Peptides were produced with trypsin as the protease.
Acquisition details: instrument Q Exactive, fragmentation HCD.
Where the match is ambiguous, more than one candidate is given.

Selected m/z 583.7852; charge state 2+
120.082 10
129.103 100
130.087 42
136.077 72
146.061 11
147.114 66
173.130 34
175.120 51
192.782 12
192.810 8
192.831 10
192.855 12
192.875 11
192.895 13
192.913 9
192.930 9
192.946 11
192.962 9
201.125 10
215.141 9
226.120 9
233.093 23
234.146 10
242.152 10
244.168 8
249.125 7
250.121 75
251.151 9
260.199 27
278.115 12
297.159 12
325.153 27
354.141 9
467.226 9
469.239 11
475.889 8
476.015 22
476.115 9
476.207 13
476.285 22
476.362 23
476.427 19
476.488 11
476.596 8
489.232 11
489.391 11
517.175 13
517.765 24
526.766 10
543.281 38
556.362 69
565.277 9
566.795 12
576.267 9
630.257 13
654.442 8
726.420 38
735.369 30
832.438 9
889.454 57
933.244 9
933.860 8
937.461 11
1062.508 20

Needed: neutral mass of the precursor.
Multiplying (m/z − 1.00728) by 2 gives a neutral mass of 1165.556 Da.

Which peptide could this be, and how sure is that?
NYM[Dioxidation]SEHLLK
Conf.: 90%

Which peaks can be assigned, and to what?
{"129.103": "y(1)-H2O", "130.087": "y(1)-NH3", "136.077": "Y immonium", "147.114": "y(1)", "250.121": "a(2)", "260.199": "y(2)", "278.115": "b(2)", "354.141": "internal SEH", "467.226": "internal SEHL", "517.175": "internal M[Dioxidation]SEH", "526.766": "y(8)++", "726.420": "y(6)", "889.454": "y(7)"}

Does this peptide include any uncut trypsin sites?
None.